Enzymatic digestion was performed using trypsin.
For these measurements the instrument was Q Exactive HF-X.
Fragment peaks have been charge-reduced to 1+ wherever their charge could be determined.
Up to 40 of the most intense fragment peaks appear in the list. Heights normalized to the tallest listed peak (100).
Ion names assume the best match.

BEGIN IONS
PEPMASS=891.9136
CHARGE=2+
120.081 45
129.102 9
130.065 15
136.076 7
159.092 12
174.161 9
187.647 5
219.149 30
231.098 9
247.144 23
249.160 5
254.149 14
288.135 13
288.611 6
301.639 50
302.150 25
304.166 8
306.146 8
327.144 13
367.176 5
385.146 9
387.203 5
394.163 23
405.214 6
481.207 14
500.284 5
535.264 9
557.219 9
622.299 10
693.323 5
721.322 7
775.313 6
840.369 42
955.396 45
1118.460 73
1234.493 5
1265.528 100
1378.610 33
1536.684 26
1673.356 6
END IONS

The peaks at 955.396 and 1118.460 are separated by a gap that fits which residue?
That is a gap of 163.064, so it matches tyrosine (Y) (residue mass 163.063).

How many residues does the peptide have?
Its length is 15 residues.

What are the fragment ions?
535.264 = y(4), 622.299 = y(5), 840.369 = y(7), 955.396 = y(8), 1118.460 = y(9), 1265.528 = y(10), 1378.610 = y(11), 1536.684 = y(13), 247.144 = b(2), 304.166 = b(3), 405.214 = b(4), 387.203 = b(4)-18, 500.284 = b(5)-18, 219.149 = a(2), 288.135 = int(FGT-18), 306.146 = int(FGT), 120.081 = F immonium, 136.076 = Y immonium

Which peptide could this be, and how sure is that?
VFGTLFYDSMSSIC(+57.02)R
Probability correct: 99%

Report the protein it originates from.
Cysteine-rich secretory protein LCCL domain-containing 2 (crispld2.S, A0A1L8GET1), residues 323 to 337 (other genes whose proteins hold it: 1).